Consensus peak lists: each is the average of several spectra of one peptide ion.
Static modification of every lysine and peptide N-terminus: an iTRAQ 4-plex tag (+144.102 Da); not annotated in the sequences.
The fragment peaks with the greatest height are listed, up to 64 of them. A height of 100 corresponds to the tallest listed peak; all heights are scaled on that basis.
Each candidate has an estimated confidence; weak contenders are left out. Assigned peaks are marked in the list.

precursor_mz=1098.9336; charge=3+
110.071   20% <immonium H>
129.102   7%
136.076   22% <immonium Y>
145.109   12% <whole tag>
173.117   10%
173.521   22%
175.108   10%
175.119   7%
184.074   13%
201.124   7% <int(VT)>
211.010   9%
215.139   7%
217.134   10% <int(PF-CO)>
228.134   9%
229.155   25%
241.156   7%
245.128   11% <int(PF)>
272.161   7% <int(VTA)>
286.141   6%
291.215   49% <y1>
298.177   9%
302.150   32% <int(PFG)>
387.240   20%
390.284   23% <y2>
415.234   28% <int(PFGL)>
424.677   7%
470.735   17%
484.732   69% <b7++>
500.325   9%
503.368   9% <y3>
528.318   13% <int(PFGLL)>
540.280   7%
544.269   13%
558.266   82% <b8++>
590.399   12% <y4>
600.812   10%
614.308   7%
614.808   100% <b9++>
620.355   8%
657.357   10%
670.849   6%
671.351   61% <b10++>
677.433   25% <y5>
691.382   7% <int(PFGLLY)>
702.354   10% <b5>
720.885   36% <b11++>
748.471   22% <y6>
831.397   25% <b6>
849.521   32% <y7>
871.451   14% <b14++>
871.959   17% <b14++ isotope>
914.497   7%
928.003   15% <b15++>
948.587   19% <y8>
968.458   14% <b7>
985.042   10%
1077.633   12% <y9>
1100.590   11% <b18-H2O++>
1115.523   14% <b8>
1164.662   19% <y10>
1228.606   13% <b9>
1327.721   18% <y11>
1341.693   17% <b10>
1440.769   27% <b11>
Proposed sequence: VNSEQEHFLIVPFGLLYSEVTASSLVK (almost certain)
Chemical formula: C147[13C]6H240N34[15N]2O44 | Theoretical neutral mass: 3293.7791 Da | Bonds covered: 20 of 26 | Residues the ladder does not order: V1-Q5, P12-G14

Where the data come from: Derived from Plasmodium falciparum. The fragments were produced by HCD.